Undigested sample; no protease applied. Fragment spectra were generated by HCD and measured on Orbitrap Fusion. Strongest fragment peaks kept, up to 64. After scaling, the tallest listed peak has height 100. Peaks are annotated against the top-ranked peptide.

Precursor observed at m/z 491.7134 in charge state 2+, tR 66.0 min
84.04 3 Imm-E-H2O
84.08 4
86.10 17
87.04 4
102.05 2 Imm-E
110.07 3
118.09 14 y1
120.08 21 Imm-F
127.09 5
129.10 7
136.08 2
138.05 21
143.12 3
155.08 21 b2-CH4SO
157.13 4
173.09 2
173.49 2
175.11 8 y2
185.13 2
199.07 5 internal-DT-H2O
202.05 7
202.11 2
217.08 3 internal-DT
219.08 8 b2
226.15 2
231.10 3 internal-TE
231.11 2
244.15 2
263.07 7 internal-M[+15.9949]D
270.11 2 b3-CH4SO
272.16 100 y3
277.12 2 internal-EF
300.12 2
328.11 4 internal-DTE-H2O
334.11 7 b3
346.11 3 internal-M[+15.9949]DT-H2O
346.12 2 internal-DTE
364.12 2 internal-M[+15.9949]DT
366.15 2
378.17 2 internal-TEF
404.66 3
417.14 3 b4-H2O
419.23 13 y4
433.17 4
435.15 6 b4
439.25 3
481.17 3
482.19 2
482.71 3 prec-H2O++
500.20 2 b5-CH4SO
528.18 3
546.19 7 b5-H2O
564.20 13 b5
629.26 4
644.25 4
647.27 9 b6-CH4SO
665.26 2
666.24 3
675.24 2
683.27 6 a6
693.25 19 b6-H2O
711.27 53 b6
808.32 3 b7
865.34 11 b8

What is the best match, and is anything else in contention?
1) AM[+15.9949]DTEFPGV: 99%

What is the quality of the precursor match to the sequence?
m/z (calc) = 491.7130; error = +0.9 ppm.